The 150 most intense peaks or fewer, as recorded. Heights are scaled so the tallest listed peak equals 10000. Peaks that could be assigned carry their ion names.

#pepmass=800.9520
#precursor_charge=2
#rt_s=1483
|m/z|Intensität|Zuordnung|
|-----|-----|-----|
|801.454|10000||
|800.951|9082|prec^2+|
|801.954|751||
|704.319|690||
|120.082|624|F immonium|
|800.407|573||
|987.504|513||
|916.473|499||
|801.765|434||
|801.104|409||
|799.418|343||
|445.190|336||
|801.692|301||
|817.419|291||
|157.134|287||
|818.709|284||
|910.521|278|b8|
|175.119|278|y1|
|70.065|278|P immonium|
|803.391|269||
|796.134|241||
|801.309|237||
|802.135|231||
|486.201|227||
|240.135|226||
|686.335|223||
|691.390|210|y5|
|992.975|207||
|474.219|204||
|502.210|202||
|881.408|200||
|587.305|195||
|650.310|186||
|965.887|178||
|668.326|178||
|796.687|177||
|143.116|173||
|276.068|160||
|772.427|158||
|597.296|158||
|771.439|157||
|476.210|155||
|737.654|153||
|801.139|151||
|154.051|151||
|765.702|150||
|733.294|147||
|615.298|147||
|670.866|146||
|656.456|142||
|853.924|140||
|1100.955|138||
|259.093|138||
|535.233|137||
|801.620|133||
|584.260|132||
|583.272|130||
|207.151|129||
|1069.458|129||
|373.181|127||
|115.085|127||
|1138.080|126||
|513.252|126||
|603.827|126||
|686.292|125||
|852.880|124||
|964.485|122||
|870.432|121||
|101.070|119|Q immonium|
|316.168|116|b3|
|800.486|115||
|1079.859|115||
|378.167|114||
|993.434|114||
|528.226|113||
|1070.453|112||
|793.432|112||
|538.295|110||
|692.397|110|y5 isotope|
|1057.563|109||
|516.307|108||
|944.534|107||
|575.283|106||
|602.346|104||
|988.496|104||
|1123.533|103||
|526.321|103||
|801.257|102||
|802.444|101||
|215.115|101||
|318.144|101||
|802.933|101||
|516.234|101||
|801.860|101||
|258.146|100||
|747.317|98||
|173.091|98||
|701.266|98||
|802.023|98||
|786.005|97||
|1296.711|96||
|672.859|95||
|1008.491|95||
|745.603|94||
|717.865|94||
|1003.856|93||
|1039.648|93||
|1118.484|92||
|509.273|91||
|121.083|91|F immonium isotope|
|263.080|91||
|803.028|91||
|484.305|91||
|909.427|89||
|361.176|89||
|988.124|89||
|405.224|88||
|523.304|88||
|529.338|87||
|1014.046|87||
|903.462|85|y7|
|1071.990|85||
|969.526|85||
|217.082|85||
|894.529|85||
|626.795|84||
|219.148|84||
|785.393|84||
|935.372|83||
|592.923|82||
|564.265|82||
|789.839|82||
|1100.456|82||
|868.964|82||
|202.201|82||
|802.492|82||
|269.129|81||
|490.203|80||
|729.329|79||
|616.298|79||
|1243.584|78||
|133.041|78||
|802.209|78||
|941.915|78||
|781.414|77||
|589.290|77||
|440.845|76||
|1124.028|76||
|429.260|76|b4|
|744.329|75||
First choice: IMALLRPDLFQQR (prob. 90%)
Formula: C72H121N21O18S | Calculated mass: 1599.8919 Da | Source protein: Thioredoxin domain-containing protein 3 (NME8, F7A1E6) | Protein positions: 313-325 | Protein's organism: Equus caballus | Observed mass: 1599.889 Da

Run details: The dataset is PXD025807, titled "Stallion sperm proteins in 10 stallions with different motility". The sample derives from Equus caballus. Proteins were proteolysed with trypsin. The spectra were recorded with CID fragmentation.